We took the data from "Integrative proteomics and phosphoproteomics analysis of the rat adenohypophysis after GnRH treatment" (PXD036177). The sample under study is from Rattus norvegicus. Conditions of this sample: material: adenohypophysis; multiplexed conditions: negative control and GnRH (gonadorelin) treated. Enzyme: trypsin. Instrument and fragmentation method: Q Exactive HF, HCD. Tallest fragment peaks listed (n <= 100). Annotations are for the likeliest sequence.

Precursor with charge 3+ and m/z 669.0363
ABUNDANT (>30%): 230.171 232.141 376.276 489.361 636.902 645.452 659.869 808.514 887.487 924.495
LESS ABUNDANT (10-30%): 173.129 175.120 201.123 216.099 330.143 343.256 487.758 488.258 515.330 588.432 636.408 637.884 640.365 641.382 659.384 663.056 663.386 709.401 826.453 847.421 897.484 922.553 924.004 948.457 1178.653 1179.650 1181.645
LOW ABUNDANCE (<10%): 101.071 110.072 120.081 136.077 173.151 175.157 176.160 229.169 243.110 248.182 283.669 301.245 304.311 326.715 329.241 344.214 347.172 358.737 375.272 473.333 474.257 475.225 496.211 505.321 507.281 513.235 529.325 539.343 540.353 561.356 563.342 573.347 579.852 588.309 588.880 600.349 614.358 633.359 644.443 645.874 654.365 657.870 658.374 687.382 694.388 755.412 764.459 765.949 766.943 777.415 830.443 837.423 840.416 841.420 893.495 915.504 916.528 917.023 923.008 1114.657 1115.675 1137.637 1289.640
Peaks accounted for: intact tag at 230.171, y2 at 232.141, b13^2+ at 887.487, b9^2+ at 659.869, b10^2+ at 709.401, y1 at 175.120, y8 at 948.457, y3-NH3 at 330.143, y7 at 847.421, y4 at 475.225, imm(Q) at 101.071, y5 at 588.309, b7^2+ at 529.325, b2^2+ at 358.737, b11^2+ at 765.949, b8^2+ at 579.852, y3 at 347.172, y6 at 687.382, y13 at 1289.640
Candidates, best first:
1. (tmt)-K(tmt)EGGGGITC(cam)VLQDGR (firm)
PTMs: a TMT 6/10/11-plex tag on the N-terminus, a TMT 6/10/11-plex tag on K1 and carbamidomethylation on C9
Calculated mass: 2004.0828 Da
Precursor mass error: +2.1 ppm
Matched intensity: 23%
From protein: Oxygen-dependent coproporphyrinogen-III oxidase, mitochondrial (Cpox, Q3B7D0)
Precursor neutral mass: 2004.087 Da